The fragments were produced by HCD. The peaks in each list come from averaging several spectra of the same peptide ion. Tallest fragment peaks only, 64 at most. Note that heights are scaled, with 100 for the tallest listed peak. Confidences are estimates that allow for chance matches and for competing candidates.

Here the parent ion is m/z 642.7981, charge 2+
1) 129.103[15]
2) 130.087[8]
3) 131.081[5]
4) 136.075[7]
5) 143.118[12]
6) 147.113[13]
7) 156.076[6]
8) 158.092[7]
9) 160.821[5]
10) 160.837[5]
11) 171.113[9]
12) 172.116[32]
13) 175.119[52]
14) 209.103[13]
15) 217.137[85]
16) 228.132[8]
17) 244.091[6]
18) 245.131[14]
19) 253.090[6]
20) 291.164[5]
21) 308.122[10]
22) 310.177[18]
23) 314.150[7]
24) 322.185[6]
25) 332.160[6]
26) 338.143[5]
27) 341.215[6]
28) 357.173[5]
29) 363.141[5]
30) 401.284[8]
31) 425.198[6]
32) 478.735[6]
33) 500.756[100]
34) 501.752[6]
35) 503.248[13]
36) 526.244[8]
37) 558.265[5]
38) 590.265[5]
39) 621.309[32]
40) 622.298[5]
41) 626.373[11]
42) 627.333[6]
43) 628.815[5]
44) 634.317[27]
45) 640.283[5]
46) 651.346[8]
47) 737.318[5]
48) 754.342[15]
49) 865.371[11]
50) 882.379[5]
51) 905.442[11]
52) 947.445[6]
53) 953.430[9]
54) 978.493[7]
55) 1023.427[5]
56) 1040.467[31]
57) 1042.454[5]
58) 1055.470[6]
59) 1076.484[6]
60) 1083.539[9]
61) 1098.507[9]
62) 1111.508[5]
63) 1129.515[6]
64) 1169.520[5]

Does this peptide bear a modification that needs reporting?
The answer is no.

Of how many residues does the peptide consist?
Its length is 11 residues.

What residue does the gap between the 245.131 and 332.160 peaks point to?
The distance between the peaks is 87.029, which fits the residue mass of serine (S), 87.032.

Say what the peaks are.
147.113 -> y1 +K; 310.177 -> y2 +Y; 425.198 -> y3 +D; 526.244 -> y4 +T; 640.283 -> y5 +N; 754.342 -> y6 +N; 882.379 -> y7 +Q; 953.430 -> y8 +A; 1040.467 -> y9 +S; 245.131 -> b2 +ML; 332.160 -> b3 +S; 129.103 -> y1-18; 130.087 -> y1-17; 622.298 -> y5-18; 737.318 -> y6-17; 865.371 -> y7-17; 1023.427 -> y9-17; 314.150 -> b3-18; 217.137 -> a2; 136.075 -> immonium Y

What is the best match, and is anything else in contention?
MLSAQNNTDYK
Confidence: almost certain